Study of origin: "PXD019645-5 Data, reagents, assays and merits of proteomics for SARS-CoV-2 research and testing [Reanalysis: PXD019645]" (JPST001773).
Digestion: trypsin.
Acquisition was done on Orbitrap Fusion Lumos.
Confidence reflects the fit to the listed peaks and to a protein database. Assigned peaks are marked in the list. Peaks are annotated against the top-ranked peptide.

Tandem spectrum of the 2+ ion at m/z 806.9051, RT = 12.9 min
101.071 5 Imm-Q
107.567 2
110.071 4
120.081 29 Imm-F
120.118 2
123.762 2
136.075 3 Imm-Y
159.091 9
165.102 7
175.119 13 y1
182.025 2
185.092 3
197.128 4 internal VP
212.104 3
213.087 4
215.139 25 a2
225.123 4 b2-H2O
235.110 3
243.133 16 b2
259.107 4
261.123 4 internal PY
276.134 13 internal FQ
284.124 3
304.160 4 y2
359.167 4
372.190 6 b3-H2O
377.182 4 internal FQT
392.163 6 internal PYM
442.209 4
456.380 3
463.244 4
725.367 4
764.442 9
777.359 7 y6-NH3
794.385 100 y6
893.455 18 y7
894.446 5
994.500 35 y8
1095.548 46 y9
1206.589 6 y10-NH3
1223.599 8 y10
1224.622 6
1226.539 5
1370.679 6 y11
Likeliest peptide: EIFQTTVPYMVER
Conf.: 99%
Mods: none; Chemical formula: C73H113N17O22S; Mass error: -0.6 ppm; Explained intensity: 80%; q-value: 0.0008; Observed mass: 1611.796 Da